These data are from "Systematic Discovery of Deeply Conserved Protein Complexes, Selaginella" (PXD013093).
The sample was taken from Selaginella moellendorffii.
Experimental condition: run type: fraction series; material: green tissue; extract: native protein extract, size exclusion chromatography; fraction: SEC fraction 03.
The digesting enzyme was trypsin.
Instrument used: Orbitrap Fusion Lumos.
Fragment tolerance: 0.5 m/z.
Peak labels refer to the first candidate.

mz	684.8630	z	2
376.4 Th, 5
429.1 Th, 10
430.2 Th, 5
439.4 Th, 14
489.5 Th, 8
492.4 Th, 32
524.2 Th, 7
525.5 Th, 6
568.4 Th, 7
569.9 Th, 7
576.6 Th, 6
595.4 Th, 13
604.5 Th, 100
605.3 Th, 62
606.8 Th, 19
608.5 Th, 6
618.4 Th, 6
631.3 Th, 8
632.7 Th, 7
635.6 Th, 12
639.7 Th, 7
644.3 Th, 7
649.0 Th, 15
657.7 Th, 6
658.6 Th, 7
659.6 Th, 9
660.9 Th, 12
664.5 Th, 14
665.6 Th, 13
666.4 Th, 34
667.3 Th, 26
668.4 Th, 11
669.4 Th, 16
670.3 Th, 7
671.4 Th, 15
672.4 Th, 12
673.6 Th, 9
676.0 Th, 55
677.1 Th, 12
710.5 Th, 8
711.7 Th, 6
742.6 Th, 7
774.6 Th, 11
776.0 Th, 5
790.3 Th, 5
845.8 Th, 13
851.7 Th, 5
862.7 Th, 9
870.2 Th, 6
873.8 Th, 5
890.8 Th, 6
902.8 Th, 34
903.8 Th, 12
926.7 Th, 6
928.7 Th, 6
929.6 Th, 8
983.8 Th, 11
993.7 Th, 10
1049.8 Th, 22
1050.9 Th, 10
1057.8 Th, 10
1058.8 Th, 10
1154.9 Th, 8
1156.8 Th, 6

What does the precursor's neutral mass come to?
The calculation (m/z − 1.00728) × 2 returns 1367.711 Da.

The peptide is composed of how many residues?
Peptide length = 13 residues.

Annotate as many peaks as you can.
{"376.4": "y3 +TQK", "489.5": "y4 +L", "659.6": "y6 +GL", "774.6": "y7 +D", "845.8": "y8 +A", "902.8": "y9 +G", "1049.8": "y10 +F", "525.5": "y10++", "635.6": "y12++ +GY", "595.4": "b6", "710.5": "b7 +D", "993.7": "b10 +GLL", "862.7": "b9-H2O", "439.4": "a4", "676.0": "p-H2O++", "903.8": "y9 13C", "1050.9": "y10 13C"}

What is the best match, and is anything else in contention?
1. VGYFGADGLLTQK [very high]

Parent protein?
Uncharacterized protein (SELMODRAFT_230257, D8QYL2), residues 147 to 159.

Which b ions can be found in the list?
b6, b7 and b10.

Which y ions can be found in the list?
y3, y4, y6, y7, y8, y9, y10 and y12.